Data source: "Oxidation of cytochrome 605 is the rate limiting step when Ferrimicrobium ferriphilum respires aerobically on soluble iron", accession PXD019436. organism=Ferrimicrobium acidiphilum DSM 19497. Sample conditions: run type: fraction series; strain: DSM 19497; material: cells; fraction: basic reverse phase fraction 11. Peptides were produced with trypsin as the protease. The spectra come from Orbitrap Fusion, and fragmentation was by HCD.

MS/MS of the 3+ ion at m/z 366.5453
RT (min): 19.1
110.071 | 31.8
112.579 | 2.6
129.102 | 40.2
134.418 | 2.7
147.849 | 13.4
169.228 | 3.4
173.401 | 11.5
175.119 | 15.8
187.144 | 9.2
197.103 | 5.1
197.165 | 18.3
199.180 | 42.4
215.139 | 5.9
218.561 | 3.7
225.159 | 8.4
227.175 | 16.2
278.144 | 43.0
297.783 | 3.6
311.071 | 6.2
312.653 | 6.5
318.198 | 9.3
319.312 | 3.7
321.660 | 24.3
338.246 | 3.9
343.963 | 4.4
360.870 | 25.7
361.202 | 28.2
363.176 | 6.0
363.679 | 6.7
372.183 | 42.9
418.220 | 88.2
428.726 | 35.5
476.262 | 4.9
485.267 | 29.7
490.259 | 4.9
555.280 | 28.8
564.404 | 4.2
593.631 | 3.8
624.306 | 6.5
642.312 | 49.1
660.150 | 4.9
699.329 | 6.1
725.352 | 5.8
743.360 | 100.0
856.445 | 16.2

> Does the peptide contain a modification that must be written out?
No, none.

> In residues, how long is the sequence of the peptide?
9 residues.

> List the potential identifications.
{"KLLTSHGWR": "confident"}

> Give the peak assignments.
y1+	175.119
y2+	361.202
y3+	418.220
y4+	555.280
y4++	278.144
y5+	642.312
y5++	321.660
y6+	743.360
y6++	372.183
y7+	856.445
y7++	428.726
y8++	485.267
y5-H2O+	624.306
y5-H2O++	312.653
y6-H2O+	725.352
y6-H2O++	363.176
y8-H2O++	476.262
b2-NH3+	225.159
b3-NH3+	338.246
prec-NH3+++	360.870
LT-CO internal	187.144
LL-CO internal	199.180
LT internal	215.139
LL internal	227.175
immonium H	110.071

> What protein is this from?
Bacterial extracellular solute-binding protein (FEAC_15970, A0A0D8FTR0), residues 439 to 447.

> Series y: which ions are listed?
y1, y2, y3, y4, y5, y6, y7 and y8.

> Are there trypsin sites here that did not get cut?
Yes: after K1 (1 in all).

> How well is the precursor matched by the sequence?
The theoretical value, m/z 366.5453, yields a relative error of -0.1 ppm.